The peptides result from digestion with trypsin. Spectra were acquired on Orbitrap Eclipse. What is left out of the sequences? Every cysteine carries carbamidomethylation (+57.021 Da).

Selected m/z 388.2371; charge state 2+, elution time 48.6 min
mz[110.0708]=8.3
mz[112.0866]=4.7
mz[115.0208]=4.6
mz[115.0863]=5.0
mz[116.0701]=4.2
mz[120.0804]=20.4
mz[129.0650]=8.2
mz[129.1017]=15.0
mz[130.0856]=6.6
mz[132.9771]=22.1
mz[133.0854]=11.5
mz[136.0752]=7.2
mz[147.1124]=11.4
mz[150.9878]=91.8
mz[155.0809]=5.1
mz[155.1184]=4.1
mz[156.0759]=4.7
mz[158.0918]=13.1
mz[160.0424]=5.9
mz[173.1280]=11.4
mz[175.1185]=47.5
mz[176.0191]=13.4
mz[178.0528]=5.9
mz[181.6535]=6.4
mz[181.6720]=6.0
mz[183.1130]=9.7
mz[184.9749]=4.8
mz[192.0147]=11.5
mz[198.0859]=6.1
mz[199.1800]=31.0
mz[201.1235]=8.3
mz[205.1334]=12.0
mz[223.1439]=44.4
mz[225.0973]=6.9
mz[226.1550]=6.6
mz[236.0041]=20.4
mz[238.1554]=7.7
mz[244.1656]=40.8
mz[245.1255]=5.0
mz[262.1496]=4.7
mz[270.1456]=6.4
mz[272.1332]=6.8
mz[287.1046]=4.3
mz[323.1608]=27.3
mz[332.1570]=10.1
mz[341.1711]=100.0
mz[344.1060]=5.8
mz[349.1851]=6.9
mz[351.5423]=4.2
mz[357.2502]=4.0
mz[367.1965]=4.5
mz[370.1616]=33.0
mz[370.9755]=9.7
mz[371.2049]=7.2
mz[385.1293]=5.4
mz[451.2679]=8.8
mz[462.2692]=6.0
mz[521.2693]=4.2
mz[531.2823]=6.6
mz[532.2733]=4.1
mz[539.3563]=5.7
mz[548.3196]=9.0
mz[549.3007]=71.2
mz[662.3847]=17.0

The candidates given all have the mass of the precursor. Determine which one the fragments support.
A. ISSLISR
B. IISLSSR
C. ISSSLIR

Result: B, IISLSSR. Counting the matched b and y ions gives 4 for A, 6 for B and 3 for C.

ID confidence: 99%
Ions assigned: {"imm. R-NH3": 112.0866, "y1-NH3": 158.0918, "y1": 175.1185, "a2": 199.1800, "y2-NH3": 245.1255, "y2": 262.1496, "y3-NH3": 332.1570, "y3": 349.1851, "y4": 462.2692, "y5-H2O": 531.2823, "y5-NH3": 532.2733, "y5": 549.3007, "y6": 662.3847}